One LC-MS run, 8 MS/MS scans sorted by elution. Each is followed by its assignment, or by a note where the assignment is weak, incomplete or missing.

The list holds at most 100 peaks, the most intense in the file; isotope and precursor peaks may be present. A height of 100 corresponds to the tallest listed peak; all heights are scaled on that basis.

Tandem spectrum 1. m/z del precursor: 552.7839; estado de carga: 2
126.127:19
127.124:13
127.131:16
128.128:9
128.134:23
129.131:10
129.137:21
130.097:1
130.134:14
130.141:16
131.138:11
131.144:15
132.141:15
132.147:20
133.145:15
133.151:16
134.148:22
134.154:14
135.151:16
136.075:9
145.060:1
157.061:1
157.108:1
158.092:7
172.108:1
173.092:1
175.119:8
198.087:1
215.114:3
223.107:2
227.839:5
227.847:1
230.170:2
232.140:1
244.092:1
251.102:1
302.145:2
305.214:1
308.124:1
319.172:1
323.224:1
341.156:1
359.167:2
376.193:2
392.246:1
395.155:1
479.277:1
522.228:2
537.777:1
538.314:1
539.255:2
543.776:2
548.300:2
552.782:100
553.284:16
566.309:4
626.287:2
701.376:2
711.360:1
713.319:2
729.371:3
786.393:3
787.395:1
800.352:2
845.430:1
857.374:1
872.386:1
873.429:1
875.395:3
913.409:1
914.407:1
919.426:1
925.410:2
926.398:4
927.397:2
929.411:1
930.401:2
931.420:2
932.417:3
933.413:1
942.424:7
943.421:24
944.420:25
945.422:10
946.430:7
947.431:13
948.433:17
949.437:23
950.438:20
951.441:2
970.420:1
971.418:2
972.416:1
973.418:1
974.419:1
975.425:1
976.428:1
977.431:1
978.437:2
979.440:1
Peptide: [TMTpro]-DPPDGSGR (confidence 0.45); something else (confidence 0.55)
Fragment annotation:
- reporter, 126.127
- reporter, 127.124
- reporter, 127.131
- reporter, 128.128
- reporter, 128.134
- reporter, 129.131
- reporter, 129.137
- reporter, 130.134
- reporter, 130.141
- reporter, 131.138
- reporter, 131.144
- reporter, 132.141
- reporter, 132.147
- reporter, 133.145
- reporter, 133.151
- reporter, 134.148
- reporter, 134.154
- reporter, 135.151
- y1-H2O, 157.108
- y1-NH3, 158.092
- y1, 175.119
- y2-NH3, 215.114
- y2, 232.140
- y3-NH3, 302.145
- tag ion, 305.214
- y3, 319.172
- y4-NH3, 359.167
- y4, 376.193
- a1, 392.246
- prec-H2O 2+, 543.776
- prec 2+, 552.782
- prec 2+ 13C, 553.284
- a4, 701.376
- b4-H2O, 711.360
- b4, 729.371
- b5, 786.393
- b5 13C, 787.395
- a6, 845.430
- b6, 873.429

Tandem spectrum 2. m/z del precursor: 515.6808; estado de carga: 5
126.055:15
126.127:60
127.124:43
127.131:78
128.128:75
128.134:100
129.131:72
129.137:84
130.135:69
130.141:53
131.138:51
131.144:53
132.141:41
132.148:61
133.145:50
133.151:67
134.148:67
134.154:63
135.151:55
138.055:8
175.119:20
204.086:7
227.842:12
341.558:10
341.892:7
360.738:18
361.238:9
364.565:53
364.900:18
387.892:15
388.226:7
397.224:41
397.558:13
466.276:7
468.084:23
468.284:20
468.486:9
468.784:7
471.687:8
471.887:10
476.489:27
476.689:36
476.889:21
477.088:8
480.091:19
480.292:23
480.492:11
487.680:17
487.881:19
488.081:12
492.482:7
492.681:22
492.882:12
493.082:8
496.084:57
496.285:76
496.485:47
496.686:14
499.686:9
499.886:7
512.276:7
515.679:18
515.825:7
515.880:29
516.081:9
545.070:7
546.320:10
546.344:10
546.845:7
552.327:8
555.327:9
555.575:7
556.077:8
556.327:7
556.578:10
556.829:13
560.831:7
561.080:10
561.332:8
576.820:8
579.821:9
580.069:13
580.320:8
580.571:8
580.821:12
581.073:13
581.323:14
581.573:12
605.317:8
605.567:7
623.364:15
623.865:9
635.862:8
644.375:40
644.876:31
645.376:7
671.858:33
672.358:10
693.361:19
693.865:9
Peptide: no confident match

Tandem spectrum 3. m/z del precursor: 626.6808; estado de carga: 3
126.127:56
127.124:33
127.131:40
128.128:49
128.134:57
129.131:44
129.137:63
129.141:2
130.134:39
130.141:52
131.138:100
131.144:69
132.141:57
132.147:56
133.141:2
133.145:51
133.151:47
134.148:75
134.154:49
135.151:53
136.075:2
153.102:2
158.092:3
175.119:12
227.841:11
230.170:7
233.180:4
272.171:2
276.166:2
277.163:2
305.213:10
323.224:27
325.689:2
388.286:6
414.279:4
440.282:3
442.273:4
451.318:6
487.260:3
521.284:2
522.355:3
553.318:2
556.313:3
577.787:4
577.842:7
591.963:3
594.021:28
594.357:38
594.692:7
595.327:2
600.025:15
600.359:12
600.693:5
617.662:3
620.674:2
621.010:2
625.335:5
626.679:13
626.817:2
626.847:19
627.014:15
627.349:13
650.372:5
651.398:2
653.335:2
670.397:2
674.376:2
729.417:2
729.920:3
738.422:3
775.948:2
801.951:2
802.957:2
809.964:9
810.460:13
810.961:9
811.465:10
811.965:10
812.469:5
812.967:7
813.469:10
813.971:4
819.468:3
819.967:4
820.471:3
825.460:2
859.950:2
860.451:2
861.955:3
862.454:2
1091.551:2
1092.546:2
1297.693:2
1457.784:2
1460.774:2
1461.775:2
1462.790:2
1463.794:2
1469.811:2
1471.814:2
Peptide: not identified

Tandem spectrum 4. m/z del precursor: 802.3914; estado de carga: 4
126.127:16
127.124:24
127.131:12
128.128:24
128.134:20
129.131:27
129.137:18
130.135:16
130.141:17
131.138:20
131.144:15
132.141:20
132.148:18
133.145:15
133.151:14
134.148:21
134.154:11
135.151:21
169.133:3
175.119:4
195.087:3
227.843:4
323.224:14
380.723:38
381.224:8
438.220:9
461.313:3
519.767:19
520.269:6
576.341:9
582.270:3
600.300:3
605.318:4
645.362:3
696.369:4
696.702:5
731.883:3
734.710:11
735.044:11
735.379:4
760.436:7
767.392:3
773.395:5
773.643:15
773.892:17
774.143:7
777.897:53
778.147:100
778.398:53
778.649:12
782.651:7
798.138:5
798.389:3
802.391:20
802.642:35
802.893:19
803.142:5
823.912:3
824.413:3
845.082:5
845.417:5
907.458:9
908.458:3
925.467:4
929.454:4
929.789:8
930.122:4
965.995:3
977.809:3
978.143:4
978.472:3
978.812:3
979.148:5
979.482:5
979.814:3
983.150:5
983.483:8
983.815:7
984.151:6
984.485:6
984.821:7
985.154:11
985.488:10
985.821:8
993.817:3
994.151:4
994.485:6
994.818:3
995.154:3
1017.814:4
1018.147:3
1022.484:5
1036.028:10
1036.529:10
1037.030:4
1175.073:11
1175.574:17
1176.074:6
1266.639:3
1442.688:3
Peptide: none found

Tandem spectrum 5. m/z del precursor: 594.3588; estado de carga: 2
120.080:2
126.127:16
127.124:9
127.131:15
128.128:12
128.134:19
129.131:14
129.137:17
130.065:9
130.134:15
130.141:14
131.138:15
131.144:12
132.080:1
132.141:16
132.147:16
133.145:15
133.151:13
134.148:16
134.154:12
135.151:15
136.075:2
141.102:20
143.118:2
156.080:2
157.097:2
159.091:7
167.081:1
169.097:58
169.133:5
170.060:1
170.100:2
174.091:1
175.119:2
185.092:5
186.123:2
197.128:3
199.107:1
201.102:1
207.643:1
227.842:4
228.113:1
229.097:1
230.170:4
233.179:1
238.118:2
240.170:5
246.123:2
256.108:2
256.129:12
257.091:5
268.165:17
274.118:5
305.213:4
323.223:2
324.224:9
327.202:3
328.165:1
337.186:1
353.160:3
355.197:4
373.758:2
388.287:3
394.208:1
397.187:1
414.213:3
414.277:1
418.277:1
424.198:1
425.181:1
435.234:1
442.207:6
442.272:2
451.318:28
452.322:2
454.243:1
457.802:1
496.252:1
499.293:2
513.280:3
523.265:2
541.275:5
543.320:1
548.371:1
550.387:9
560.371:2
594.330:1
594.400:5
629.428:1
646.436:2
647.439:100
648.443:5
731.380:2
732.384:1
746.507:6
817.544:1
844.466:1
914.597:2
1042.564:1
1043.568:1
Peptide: no peptide assigned

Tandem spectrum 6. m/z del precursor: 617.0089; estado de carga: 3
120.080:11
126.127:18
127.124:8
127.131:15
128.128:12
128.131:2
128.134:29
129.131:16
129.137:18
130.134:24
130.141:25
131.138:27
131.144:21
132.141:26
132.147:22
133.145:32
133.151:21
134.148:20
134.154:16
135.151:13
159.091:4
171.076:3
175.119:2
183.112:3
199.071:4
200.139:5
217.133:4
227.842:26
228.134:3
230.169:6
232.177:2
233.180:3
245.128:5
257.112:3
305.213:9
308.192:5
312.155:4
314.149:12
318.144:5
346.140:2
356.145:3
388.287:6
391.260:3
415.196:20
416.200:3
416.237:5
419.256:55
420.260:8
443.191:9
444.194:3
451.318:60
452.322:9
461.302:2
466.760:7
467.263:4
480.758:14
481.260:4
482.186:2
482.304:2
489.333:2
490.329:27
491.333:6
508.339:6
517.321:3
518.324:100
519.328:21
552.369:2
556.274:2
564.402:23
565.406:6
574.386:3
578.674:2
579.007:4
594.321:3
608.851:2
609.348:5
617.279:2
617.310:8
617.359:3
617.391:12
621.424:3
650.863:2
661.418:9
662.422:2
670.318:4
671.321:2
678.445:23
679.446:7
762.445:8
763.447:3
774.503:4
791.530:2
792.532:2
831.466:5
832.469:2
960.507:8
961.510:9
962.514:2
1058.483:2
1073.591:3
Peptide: [TMTpro]-NVPFS[Phospho]ELNLK[TMTpro] (confidence 0.99)
Theoretical neutral mass: 1848.0043 Da
Fragment annotation:
- Imm-F, 120.080
- reporter, 126.127
- reporter, 127.124
- reporter, 127.131
- reporter, 128.128
- reporter, 128.131
- reporter, 128.134
- reporter, 129.131
- reporter, 129.137
- reporter, 130.134
- reporter, 130.141
- reporter, 131.138
- reporter, 131.144
- reporter, 132.141
- reporter, 132.147
- reporter, 133.145
- reporter, 133.151
- reporter, 134.148
- reporter, 134.154
- reporter, 135.151
- LN-CO internal, 200.139
- PF-CO internal, 217.133
- LN internal, 228.134
- PF internal, 245.128
- tag ion, 305.213
- a1, 391.260
- b1, 419.256
- b1 13C, 420.260
- y1, 451.318
- y1 13C, 452.322
- a2, 490.329
- a2 13C, 491.333
- b2, 518.324
- b2 13C, 519.328
- y2, 564.402
- y2 13C, 565.406
- y3-NH3, 661.418
- y3-NH3 13C, 662.422
- y3, 678.445
- y3 13C, 679.446
- b4, 762.445
- b4 13C, 763.447
- y4-NH3, 774.503
- y4, 791.530
- b5-H3PO4, 831.466
- b5-H3PO4 13C, 832.469
- b6-H3PO4, 960.507
- b6-H3PO4 13C, 961.510
- b6-H3PO4 13C2, 962.514
- b6, 1058.483
- b7-H3PO4, 1073.591

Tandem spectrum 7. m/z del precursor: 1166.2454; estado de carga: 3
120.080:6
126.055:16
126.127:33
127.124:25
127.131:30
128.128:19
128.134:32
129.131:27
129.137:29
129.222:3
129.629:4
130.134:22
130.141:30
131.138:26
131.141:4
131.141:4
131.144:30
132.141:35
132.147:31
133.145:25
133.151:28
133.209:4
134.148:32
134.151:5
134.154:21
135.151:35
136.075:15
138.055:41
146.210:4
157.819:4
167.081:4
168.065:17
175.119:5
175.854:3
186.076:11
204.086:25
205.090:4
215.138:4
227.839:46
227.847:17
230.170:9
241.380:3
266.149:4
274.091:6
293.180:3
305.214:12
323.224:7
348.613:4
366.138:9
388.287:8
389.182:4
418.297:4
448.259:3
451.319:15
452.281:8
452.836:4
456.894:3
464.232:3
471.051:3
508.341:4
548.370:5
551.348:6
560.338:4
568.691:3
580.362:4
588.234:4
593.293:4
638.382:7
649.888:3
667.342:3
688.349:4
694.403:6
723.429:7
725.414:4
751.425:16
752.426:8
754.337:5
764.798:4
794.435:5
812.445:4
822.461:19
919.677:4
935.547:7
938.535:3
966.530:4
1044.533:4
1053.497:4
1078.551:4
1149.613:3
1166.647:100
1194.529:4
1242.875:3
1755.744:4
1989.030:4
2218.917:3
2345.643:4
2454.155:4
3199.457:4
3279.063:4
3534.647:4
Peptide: [TMTpro]-FVSSSS[Phospho]SGAYGGGYGGVLTASDGLLAGNEK[TMTpro] (confidence 0.50); [TMTpro]-FVSSSSS[Phospho]GAYGGGYGGVLTASDGLLAGNEK[TMTpro] (confidence 0.35); something else (confidence 0.15)
Positional isomers that this scan does not fully resolve.
Fragment annotation, taking the likeliest candidate:
- Imm-F, 120.080
- reporter, 126.127
- reporter, 127.124
- reporter, 127.131
- reporter, 128.128
- reporter, 128.134
- reporter, 129.131
- reporter, 129.137
- reporter, 130.134
- reporter, 130.141
- reporter, 131.138
- reporter, 131.141
- reporter, 131.141
- reporter, 131.144
- reporter, 132.141
- reporter, 132.147
- reporter, 133.145
- reporter, 133.151
- reporter, 134.148
- reporter, 134.151
- reporter, 134.154
- reporter, 135.151
- Imm-Y, 136.075
- tag ion, 305.214
- y1, 451.319
- b1, 452.281
- b2, 551.348
- y2, 580.362
- b3, 638.382
- y3, 694.403
- b4, 725.414
- y4, 751.425
- y4 13C, 752.426
- b5-H2O, 794.435
- b5, 812.445
- y5, 822.461
- y6, 935.547
- b9, 1194.529

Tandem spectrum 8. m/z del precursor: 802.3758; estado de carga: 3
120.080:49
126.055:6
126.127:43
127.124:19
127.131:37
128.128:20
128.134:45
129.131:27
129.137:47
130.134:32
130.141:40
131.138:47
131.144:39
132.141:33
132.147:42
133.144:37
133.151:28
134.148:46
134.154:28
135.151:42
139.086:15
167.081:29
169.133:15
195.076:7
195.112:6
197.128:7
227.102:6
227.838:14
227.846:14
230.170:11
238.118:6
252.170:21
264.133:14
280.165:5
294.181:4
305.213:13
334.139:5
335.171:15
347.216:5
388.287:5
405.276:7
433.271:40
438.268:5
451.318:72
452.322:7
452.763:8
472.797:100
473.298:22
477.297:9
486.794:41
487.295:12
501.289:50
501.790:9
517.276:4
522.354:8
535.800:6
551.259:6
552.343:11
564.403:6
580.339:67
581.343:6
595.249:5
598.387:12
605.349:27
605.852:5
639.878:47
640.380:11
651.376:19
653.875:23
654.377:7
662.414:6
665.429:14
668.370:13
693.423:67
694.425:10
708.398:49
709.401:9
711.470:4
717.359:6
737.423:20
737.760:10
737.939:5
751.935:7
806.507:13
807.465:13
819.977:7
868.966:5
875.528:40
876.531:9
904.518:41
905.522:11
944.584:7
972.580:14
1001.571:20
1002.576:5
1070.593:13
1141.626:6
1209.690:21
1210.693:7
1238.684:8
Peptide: unassigned

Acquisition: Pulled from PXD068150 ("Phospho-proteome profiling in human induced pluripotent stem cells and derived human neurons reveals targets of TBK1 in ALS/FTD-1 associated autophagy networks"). The biological material was derived from Homo sapiens. The proteins had been digested by trypsin. Peptide fragmentation: HCD.